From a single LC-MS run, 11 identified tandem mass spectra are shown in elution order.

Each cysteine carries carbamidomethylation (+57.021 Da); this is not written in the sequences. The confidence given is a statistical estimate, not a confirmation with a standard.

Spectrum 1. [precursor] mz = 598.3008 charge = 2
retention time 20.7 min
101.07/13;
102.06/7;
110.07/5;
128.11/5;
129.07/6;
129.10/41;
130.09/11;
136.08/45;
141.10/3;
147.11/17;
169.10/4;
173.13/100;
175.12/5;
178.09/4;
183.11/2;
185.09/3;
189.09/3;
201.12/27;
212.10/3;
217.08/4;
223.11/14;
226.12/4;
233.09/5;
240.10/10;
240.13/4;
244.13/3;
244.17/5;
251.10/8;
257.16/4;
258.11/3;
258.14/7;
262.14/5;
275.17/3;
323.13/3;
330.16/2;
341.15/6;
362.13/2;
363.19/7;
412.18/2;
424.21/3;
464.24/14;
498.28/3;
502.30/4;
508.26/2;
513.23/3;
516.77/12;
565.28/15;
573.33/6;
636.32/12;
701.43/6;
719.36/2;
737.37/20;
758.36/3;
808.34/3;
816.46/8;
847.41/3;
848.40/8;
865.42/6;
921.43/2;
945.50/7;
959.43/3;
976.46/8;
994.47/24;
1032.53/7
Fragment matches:
y1: 147.11
y2: 275.17
y4: 502.30
y5: 573.33
y6: 701.43
y7: 816.46
y8: 945.50
y9: 1032.53
y9++: 516.77
b2: 251.10
b7: 808.34
b8: 921.43
y1-H2O: 129.10
y1-NH3: 130.09
y2-H2O: 257.16
y2-NH3: 258.14
y9-NH3++: 508.26
b2-H2O: 233.09
b3-H2O: 362.13
a2: 223.11
imm. Q: 101.07
imm. E: 102.06
imm. Y: 136.08
Match: YSEDKANLQK [secure]
Elemental formula: C51H82N14O19 | Neutral mass: 1194.587 Da

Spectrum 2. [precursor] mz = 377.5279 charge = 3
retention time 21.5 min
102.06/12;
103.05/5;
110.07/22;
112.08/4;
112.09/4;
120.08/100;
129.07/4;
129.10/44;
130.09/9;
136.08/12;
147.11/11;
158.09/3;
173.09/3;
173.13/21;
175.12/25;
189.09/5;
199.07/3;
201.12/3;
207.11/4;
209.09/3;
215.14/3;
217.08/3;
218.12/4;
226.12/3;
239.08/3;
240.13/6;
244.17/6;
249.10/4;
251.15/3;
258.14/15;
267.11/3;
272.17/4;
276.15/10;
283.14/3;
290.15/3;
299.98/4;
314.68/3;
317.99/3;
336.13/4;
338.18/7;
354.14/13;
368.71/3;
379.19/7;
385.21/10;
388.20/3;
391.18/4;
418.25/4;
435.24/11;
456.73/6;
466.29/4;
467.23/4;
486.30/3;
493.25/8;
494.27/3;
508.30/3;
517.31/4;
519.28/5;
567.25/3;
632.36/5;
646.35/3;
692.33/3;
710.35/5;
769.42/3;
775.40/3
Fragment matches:
y1: 147.11
y2: 244.17
y4: 486.30
b2: 201.12
y1-H2O: 129.10
y1-NH3: 130.09
y8-H2O++: 456.73
a2: 173.13
imm. E: 102.06
Match: SLEDAEKNPK [probable]
Elemental formula: C47H79N13O19 | Neutral mass: 1129.562 Da

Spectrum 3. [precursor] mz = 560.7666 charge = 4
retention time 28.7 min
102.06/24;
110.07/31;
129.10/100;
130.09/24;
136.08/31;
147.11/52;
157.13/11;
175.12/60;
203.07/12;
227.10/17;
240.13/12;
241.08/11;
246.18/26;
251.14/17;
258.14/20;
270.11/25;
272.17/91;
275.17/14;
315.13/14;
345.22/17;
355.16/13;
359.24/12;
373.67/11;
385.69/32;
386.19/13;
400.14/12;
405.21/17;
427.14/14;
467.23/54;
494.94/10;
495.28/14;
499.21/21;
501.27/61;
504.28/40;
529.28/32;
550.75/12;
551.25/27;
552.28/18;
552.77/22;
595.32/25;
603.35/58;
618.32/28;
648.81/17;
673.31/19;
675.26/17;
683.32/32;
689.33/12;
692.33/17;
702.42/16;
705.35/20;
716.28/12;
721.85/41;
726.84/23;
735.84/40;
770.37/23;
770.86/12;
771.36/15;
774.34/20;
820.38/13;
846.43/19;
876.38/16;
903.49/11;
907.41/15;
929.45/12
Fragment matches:
y1: 147.11
y2: 275.17
y4: 501.27
y4++: 251.14
y6: 673.31
y7: 770.37
y7++: 385.69
b6: 716.28
b9++: 550.75
b11++: 648.81
b12++: 692.33
b13++: 735.84
y1-H2O: 129.10
y1-NH3: 130.09
y2-NH3: 258.14
b12-H2O++: 683.32
b13-H2O++: 726.84
PGD internal: 270.11
PEQ internal: 355.16
imm. E: 102.06
Match: GDREEEVERPVSSPGDPEQK [probable]
Elemental formula: C91H146N28O38 | Neutral mass: 2239.037 Da
Likely also present: DSGRGDSVSDSGSDALR/3 at m/z 560.92, with y1 175.12, b2 203.07, y3 359.24, y6 618.32, y7 705.35, b8 774.34, y8 820.38, y9 907.41

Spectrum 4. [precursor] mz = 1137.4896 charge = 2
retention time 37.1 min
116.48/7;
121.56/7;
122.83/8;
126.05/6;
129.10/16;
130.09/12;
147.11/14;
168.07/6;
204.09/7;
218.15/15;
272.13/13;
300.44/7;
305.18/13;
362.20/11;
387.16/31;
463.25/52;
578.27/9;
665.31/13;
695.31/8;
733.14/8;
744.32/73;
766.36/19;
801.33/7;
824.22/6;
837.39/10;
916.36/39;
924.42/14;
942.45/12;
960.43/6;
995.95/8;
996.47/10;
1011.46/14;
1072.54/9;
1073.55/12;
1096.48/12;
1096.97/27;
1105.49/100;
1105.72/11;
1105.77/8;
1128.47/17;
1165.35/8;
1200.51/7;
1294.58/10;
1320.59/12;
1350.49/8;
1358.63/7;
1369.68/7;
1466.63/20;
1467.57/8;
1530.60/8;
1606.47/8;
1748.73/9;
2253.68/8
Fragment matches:
y1: 147.11
y2: 218.15
y3: 305.18
y4: 362.20
y5: 463.25
y6: 578.27
y7: 665.31
y8: 766.36
y9: 837.39
y10: 924.42
y11: 1011.46
b2: 272.13
b3: 387.16
b6: 744.32
b7: 801.33
b8: 916.36
y1-H2O: 129.10
y1-NH3: 130.09
prec-CH4SO++: 1105.49
prec-H2O++: 1128.47
Match: RDDIEDGDSM(ox)ISSATSDTGSAK [secure]
Elemental formula: C87H144N26O43S | Neutral mass: 2272.965 Da

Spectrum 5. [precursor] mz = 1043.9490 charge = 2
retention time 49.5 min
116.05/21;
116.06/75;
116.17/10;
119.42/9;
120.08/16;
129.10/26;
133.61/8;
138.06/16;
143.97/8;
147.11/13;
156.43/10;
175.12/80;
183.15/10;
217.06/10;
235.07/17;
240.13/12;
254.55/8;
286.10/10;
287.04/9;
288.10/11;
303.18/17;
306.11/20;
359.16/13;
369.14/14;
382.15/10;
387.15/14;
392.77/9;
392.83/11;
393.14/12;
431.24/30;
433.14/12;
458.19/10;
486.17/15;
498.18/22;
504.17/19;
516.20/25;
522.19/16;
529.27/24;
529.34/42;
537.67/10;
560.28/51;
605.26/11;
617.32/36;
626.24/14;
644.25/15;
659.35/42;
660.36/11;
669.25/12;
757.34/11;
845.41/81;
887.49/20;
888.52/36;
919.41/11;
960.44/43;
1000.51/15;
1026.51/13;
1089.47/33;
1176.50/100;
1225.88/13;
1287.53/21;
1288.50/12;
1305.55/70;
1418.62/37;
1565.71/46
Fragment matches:
y1: 175.12
y2: 303.18
y3: 431.24
y4: 560.28
y5: 659.35
y7: 845.41
y8: 960.44
y9: 1089.47
y10: 1176.50
y11: 1305.55
y13: 1565.71
b3: 306.11
b4: 393.14
b5: 522.19
b6: 669.25
y11-H2O: 1287.53
b3-H2O: 288.10
b5-CH4SO: 458.19
b5-H2O: 504.17
b6-CH4SO: 605.26
SM(ox)-H2O internal: 217.06
SM(ox) internal: 235.07
imm. F: 120.08
Match: ASM(ox)SEFLESEDGEVEQQR [secure]
Elemental formula: C84H131N23O37S | Neutral mass: 2085.883 Da

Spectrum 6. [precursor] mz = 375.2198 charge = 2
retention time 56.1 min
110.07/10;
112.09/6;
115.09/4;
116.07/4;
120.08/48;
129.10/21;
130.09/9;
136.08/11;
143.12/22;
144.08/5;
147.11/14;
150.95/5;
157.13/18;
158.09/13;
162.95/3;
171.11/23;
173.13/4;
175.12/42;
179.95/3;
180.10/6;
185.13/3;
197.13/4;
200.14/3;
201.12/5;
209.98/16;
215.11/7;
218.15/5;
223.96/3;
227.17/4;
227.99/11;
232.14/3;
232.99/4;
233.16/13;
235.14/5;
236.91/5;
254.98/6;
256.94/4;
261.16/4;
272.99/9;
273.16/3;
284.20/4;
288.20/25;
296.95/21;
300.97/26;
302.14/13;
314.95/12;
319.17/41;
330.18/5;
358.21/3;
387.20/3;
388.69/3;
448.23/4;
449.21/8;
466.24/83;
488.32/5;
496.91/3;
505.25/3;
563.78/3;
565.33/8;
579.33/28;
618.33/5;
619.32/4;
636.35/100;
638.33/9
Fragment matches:
y1: 175.12
y2: 232.14
y3: 319.17
y4: 466.24
y5: 579.33
y6: 636.35
b2: 171.11
b3: 284.20
y1-NH3: 158.09
y2-NH3: 215.11
y3-NH3: 302.14
y4-H2O: 448.23
y4-NH3: 449.21
y6-H2O: 618.33
y6-NH3: 619.32
a2: 143.12
LF-CO internal: 233.16
LF internal: 261.16
imm. R-NH3: 112.09
imm. F: 120.08
Match: LGLFSGR [secure]
Elemental formula: C34H56N10O9 | Neutral mass: 748.425 Da

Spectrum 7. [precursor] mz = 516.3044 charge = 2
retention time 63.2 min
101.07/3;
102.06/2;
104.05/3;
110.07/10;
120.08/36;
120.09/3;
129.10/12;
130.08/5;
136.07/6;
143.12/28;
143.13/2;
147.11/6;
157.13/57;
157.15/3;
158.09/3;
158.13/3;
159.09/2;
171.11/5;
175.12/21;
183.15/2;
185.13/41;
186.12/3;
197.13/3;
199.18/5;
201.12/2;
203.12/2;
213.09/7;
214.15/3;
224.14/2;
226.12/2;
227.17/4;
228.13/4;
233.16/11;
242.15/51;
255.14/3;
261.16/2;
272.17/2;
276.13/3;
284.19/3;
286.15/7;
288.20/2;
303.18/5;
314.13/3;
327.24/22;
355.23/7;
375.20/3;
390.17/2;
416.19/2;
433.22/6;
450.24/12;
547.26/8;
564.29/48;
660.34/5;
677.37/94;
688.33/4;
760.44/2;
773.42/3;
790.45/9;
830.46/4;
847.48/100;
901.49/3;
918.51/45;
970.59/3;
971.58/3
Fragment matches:
y1: 175.12
y2: 303.18
y3: 450.24
y4: 564.29
y5: 677.37
y6: 790.45
y7: 847.48
y8: 918.51
b2: 185.13
b3: 242.15
b4: 355.23
y1-NH3: 158.09
y2-NH3: 286.15
y3-NH3: 433.22
y4-NH3: 547.26
y5-NH3: 660.34
y7-NH3: 830.46
y8-NH3: 901.49
b3-H2O: 224.14
a2: 157.13
a3: 214.15
a4: 327.24
GI internal: 171.11
II-CO internal: 199.18
II internal: 227.17
IN internal: 228.13
GII internal: 284.19
INF internal: 375.20
NFQ internal: 390.17
imm. Q: 101.07
imm. F: 120.08
Match: LAGIINFQR [probable]
Elemental formula: C47H78N14O12 | Neutral mass: 1030.594 Da

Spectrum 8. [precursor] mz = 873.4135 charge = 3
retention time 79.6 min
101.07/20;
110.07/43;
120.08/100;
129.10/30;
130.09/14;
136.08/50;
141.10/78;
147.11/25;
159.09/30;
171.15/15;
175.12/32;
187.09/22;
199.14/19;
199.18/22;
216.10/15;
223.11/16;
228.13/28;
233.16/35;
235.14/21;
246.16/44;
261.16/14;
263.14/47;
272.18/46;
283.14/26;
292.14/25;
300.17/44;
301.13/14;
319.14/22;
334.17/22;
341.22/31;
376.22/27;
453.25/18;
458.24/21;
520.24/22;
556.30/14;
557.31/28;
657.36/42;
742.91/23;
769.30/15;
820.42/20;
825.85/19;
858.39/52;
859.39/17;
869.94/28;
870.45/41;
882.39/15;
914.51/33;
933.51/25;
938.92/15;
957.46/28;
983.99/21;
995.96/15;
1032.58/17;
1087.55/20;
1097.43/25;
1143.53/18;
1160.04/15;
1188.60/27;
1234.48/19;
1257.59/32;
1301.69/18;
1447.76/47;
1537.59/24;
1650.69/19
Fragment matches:
y1: 175.12
y4: 520.24
y9: 1097.43
y10: 1234.48
y13: 1537.59
y13++: 769.30
y14: 1650.69
y14++: 825.85
y15++: 882.39
y16++: 938.92
y17++: 995.96
y20++: 1160.04
b2: 300.17
a2: 272.18
LNL internal: 341.22
imm. Q: 101.07
imm. H: 110.07
imm. W: 159.09
Match: LWNTLNLIITSDHGMTQCSEER [probable]
Elemental formula: C110H176N32O38S2 | Neutral mass: 2617.219 Da

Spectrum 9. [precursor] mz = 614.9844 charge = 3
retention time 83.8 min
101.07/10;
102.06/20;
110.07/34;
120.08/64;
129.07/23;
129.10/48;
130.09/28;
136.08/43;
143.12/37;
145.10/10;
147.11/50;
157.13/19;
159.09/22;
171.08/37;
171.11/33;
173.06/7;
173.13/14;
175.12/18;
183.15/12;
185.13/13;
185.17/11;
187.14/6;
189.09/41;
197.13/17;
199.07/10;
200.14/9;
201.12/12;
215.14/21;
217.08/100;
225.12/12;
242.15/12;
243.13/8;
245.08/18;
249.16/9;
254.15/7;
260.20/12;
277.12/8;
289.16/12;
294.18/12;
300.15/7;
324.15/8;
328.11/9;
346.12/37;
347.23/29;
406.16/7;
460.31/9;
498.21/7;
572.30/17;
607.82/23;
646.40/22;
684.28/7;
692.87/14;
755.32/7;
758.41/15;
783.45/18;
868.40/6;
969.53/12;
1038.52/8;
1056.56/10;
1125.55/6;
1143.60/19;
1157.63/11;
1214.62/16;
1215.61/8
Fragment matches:
y1: 147.11
y2: 260.20
y3: 347.23
y4: 460.31
y5: 646.40
y6: 783.45
y7: 969.53
y8: 1056.56
y9: 1143.60
y9++: 572.30
y10: 1214.62
y10++: 607.82
y12++: 692.87
b2: 217.08
b3: 346.12
y1-H2O: 129.10
y1-NH3: 130.09
b2-H2O: 199.07
b3-H2O: 328.11
a2: 189.09
LG-CO internal: 143.12
LA-CO internal: 157.13
LG internal: 171.11
IS-CO internal: 173.13
LA internal: 185.13
IS internal: 201.12
EL-CO internal: 215.14
EL-H2O internal: 225.12
GLA internal: 242.15
EL internal: 243.13
DE internal: 245.08
ELG internal: 300.15
WH internal: 324.15
imm. E: 102.06
imm. H: 110.07
imm. W: 159.09
Match: TDELGLASSWHWISLK [secure]
Elemental formula: C85H127N21O25 | Neutral mass: 1841.931 Da

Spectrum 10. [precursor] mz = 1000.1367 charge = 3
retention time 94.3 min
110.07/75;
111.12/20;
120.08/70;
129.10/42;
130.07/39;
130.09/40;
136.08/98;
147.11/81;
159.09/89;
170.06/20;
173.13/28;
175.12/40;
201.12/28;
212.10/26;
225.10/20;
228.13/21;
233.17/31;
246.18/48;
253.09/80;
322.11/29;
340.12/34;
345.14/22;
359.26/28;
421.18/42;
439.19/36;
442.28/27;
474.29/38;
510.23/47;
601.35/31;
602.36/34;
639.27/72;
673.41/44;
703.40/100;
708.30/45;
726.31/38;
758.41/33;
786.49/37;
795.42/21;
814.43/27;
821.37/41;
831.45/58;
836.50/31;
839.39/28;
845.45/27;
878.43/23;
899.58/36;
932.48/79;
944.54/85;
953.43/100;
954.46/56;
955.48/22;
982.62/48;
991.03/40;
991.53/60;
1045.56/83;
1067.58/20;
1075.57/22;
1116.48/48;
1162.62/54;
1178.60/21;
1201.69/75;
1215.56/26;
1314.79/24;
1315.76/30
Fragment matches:
y1: 147.11
y2: 246.18
y3: 359.26
y4: 474.29
y5: 602.36
y6: 703.40
y7: 831.45
y8: 944.54
y10: 1178.60
b2: 253.09
b3: 340.12
b4: 439.19
b5: 510.23
b6: 639.27
b7: 726.31
b8: 839.39
b9: 953.43
b10: 1116.48
b11: 1215.56
y1-H2O: 129.10
y1-NH3: 130.09
y7-NH3: 814.43
b3-H2O: 322.11
b4-H2O: 421.18
b7-H2O: 708.30
b8-H2O: 821.37
a2: 225.10
SL-CO internal: 173.13
SL internal: 201.12
LN internal: 228.13
TQD internal: 345.14
imm. H: 110.07
imm. Y: 136.08
imm. W: 159.09
Match: DHSVAESLNYVASWNM(ox)SM(ox)LQTQDLVK [secure]
Elemental formula: C128H200N34O45S2 | Neutral mass: 2997.388 Da

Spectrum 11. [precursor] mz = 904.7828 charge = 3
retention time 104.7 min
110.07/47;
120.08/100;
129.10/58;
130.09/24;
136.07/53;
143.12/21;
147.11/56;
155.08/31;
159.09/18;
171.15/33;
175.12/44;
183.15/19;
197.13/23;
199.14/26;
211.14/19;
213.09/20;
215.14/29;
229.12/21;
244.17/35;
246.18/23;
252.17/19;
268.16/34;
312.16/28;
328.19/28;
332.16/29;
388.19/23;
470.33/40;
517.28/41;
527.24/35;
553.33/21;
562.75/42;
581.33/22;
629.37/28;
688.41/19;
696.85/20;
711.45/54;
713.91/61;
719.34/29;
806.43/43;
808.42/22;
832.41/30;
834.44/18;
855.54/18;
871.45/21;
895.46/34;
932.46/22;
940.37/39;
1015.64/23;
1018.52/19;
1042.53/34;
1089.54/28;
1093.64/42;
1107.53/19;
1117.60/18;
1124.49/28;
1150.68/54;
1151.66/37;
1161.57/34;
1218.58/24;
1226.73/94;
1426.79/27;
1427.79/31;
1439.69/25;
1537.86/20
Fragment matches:
y1: 147.11
y2: 246.18
y7: 871.45
y8: 1018.52
y9: 1089.54
b9: 940.37
b10++: 527.24
b11: 1124.49
b11++: 562.75
y1-H2O: 129.10
y1-NH3: 130.09
b2-CH4SO: 155.08
imm. H: 110.07
imm. F: 120.08
imm. Y: 136.07
Match: AM(ox)AHADPTELALSGLEAFSFDYIVK [probable]
Elemental formula: C123H186N28O39S | Neutral mass: 2711.327 Da

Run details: The material is from Homo sapiens. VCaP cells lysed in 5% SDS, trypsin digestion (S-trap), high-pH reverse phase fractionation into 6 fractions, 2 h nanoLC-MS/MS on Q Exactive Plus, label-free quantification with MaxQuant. Sample details: strain: VCaP; material: prostate cancer cell line. The protease used was trypsin. Run on Q Exactive Plus, fragmented with HCD.